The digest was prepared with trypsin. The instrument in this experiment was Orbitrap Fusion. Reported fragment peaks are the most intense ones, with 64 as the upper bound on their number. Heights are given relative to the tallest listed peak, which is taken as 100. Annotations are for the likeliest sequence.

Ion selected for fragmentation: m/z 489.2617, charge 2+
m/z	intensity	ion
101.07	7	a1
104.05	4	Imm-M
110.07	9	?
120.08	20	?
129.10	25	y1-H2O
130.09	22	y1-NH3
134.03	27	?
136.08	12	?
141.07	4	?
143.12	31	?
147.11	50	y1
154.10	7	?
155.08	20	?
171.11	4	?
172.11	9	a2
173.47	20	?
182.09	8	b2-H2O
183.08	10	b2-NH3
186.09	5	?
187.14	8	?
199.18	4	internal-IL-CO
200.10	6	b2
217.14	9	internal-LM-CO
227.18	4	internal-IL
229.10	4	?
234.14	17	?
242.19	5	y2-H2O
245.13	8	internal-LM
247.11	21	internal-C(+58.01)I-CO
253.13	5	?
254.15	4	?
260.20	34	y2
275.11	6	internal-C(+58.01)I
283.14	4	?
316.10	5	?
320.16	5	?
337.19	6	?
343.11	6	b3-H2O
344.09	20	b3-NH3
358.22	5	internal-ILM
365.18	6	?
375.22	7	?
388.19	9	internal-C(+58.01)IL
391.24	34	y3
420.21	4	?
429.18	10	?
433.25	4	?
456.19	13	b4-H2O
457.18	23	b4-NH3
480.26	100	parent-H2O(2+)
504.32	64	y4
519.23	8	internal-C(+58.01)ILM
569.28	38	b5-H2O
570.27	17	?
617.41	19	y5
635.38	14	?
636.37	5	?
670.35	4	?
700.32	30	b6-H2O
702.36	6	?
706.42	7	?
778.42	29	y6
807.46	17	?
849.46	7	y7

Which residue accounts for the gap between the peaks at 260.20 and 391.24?
Peak-to-peak difference 131.04; matches methionine (M), residue mass 131.04.

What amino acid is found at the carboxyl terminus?
Lysine, i.e. K.

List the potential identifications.
1. QAC(+58.01)ILMIK, very strong

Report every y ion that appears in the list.
y1, y2, y3, y4, y5, y6 and y7.